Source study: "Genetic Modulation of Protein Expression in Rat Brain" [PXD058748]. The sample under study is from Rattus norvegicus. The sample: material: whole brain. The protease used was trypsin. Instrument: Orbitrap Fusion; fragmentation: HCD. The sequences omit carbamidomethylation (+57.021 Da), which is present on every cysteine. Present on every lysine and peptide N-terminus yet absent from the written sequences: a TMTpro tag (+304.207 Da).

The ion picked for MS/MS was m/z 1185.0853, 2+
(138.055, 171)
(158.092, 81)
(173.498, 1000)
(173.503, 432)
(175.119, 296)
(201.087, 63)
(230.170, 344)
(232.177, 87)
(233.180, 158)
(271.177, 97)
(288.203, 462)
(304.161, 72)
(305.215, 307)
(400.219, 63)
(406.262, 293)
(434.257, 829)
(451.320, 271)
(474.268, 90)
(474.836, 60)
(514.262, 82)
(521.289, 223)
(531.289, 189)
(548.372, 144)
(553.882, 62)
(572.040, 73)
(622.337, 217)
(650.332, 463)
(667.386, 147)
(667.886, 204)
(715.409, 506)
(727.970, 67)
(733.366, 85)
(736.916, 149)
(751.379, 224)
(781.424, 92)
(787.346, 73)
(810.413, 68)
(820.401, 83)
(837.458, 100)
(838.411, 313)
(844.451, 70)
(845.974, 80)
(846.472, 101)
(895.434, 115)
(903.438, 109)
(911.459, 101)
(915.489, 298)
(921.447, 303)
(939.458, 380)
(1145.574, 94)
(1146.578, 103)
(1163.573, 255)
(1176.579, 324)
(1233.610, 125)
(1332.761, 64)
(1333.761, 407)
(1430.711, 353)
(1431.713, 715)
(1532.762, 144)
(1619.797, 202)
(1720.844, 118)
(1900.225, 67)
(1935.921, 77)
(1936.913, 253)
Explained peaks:
m/z 175.119: y1+
m/z 288.203: y2+
m/z 474.268: y4+
m/z 531.289: y5+
m/z 715.409: y7+
m/z 844.451: y8+
m/z 915.489: y9+
m/z 1145.574: y11+
m/z 1430.711: y14+
m/z 1935.921: y19+
m/z 434.257: b1+
m/z 521.289: b2+
m/z 650.332: b3+
m/z 751.379: b4+
m/z 838.411: b5+
m/z 939.458: b6+
m/z 158.092: y1-NH3+
m/z 271.177: y2-NH3+
m/z 400.219: y3-NH3+
m/z 514.262: y5-NH3+
m/z 733.366: b4-H2O+
m/z 820.401: b5-H2O+
m/z 921.447: b6-H2O+
m/z 406.262: a1+
m/z 622.337: a3+
m/z 810.413: a5+
m/z 911.459: a6+
m/z 1176.579: prec-NH3++
m/z 201.087: internal-EA
m/z 305.215: tag ion
m/z 1146.578: y11+ M+1
First choice: ESETSTPTSTEAEALGGELR (prob. 0.99)
Chemical formula: C91[13C]7H162N24[15N]2O41; Monoisotopic mass: 2368.1566 Da; Precursor mass error: -0.2 ppm; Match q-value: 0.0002; Measured neutral mass: 2368.156 Da; Residues whose order the peaks leave open: P7-S9, T10-E11, A14-L15, G17-E18